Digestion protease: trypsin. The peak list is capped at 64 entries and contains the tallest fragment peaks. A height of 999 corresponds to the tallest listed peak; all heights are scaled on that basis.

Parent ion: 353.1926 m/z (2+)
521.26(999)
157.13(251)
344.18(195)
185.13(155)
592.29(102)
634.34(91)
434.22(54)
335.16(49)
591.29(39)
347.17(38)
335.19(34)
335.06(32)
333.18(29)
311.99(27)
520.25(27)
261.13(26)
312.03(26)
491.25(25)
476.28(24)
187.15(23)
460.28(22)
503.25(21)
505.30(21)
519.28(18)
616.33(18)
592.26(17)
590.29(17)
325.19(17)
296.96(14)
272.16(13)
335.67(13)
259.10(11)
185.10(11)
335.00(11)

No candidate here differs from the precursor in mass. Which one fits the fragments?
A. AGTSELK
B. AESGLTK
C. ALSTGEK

Result: C, ALSTGEK. Matches among the b and y ions: 1 for A, 2 for B and 7 for C.

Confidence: 0.95
Ion assignments:
a2	157.13
b2	185.13
y5++	261.13
b3	272.16
y3	333.18
precursor-H2O++	344.18
y4	434.22
y5-H2O	503.25
y5	521.26
y6-H2O	616.33
y6	634.34